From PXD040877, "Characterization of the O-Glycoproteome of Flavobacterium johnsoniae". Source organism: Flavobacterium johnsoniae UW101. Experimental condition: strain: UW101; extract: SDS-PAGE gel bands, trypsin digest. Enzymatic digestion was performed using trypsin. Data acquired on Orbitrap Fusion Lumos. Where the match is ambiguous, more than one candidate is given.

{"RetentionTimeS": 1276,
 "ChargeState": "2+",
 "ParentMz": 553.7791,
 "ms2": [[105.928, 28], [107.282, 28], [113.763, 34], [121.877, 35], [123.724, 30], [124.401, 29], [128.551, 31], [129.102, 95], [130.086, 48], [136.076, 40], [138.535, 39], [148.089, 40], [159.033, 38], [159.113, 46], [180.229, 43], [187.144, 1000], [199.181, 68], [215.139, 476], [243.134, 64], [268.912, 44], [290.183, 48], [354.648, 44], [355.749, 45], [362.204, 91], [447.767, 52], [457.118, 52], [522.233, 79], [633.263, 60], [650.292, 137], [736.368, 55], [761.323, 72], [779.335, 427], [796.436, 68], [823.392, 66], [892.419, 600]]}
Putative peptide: TLIEQC(+57.02)NTK, 99%
Modifications: carbamidomethylation on C6
Monoisotopic mass: 1105.5438 Da
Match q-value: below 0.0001
Source protein: Beta-N-acetylglucosaminidase-like protein Glycoside hydrolase family 20 (Fjoh_4556, A5FB64)
Location: 663-671
Species: Flavobacterium johnsoniae
Residues whose order the peaks leave open: T1-L2, N7-K9
Marked peaks:
m/z 187.14: a2
m/z 892.42: y7
m/z 215.14: b2
m/z 779.34: y6
m/z 650.29: y5
m/z 129.10: y1-18
m/z 362.20: y3
m/z 522.23: y4
m/z 761.32: y6-18
m/z 243.13: internal-IE
m/z 633.26: y5-17
m/z 130.09: y1-17